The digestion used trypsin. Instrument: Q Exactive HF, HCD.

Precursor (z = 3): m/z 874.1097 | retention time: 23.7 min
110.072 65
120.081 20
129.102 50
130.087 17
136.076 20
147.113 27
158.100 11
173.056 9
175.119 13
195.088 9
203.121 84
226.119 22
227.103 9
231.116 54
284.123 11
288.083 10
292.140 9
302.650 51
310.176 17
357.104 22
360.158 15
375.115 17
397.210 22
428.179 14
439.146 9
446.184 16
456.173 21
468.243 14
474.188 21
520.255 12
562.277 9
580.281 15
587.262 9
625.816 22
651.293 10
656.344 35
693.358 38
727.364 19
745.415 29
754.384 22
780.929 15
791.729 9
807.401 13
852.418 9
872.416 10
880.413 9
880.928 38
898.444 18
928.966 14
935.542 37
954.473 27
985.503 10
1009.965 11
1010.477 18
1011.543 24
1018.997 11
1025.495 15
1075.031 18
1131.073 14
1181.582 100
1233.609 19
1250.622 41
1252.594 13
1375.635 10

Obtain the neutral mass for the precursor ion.
From (m/z − 1.00728) × 3 we get 2619.307 Da.

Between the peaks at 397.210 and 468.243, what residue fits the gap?
The spacing of 71.033 matches alanine (A), whose residue mass is 71.037.

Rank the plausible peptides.
MVEPGHLDQLLHPQFANPGAASYK (prob. 98%)

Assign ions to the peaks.
- 110.072: immonium H
- 120.081: immonium F
- 129.102: y1-H2O
- 130.087: y1-NH3
- 136.076: immonium Y
- 147.113: y1
- 195.088: internal GH
- 203.121: a2
- 226.119: internal PQ
- 227.103: internal EP
- 231.116: b2
- 284.123: internal EPG
- 292.140: internal PGH
- 310.176: y2
- 360.158: b3
- 397.210: y3
- 468.243: y4
- 520.255: internal PGHLD
- 625.816: y12^2+
- 651.293: b6
- 693.358: y7
- 754.384: y21^3+
- 807.401: y8
- 898.444: b16-H2O^2+
- 928.966: y17^2+
- 985.503: y18^2+
- 1025.495: y10
- 1131.073: y21^2+
- 1233.609: b11
- 1250.622: y12